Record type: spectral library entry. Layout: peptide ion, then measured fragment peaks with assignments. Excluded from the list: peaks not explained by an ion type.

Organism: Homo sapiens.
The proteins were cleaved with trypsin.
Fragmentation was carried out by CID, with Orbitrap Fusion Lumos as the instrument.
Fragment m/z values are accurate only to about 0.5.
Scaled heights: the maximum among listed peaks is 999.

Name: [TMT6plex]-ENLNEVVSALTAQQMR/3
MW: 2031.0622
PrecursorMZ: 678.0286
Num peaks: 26
306.18 100 y2
434.26 143 y3
435.23 45 y3 isotope
465.00 255 b6^2+
494.43 49 y9-H2O^2+
514.57 380 b7^2+
548.78 204 b8-H2O^2+
558.39 73 a3
562.34 318 y4
563.32 114 y4 isotope
584.64 999 b9-H2O^2+
593.60 199 b9^2+ or y11-H2O^2+
616.30 44 y5-NH3
633.34 320 y5
634.31 162 y5 isotope
650.18 407 b10^2+
700.37 116 b4
734.44 350 y6
829.46 141 b5
847.47 153 y7
928.55 99 b6
929.87 404 b15^2+
988.52 58 y9-NH3
1005.61 43 y9
1027.62 82 b7
1028.51 66 b7 isotope
Match confidence: 0.99

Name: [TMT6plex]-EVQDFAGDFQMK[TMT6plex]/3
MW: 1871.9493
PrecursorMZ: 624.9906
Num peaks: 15
376.34 934 y1
460.31 397 b6^2+
507.38 791 y2
546.40 369 b8^2+
617.38 148 y3-H2O
635.43 403 y3
683.94 219 b10^2+
701.47 140 b4
740.39 121 b11-H2O^2+
749.48 999 b11^2+
782.52 87 y4
848.50 190 b5
919.53 268 b6
1091.57 497 b8
1092.53 94 b8 isotope
Match confidence: 0.99